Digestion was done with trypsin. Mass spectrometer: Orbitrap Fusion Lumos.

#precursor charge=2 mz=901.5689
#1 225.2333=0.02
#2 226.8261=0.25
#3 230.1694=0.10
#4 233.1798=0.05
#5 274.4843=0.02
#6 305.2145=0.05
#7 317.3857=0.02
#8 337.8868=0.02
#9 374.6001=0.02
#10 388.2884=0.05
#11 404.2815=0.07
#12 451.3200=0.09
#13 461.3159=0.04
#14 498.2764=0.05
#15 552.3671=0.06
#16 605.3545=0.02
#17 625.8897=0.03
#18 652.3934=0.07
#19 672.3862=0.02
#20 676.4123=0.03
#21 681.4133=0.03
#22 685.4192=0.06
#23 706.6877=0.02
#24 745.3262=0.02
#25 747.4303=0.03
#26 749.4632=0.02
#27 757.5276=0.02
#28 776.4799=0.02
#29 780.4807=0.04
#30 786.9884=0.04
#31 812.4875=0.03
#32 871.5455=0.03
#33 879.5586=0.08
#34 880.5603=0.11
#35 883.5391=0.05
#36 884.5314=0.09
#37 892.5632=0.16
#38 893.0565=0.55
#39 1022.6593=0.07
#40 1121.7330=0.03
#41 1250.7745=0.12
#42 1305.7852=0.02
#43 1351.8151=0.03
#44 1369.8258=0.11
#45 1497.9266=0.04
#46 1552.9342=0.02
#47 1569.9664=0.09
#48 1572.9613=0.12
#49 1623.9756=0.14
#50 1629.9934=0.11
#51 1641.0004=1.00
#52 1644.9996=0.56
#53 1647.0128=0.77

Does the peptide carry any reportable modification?
Yes. To report: a TMTpro tag on the N-terminus, a TMTpro tag on K2 and a TMTpro tag on K7.

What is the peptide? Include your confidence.
[TMTpro]-RK[TMTpro]EVETK[TMTpro] - very high, 98%

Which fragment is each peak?
  305.2145 tag ion
  451.3200 y1
  461.3159 b1
  552.3671 y2
  625.8897 b5^2+
  676.4123 b6^2+
  681.4133 y3
  780.4807 y4
  892.5632 precursor-H2O^2+
  893.0565 precursor-NH3^2+
  1022.6593 b3
  1121.7330 b4
  1250.7745 b5
  1351.8151 b6

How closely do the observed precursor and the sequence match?
A theoretical m/z of 901.5694 puts the error at -0.6 ppm.

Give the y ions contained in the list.
y1, y2, y3 and y4.

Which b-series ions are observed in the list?
b1, b3, b4, b5 and b6.

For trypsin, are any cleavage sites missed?
2: after R1 and K2.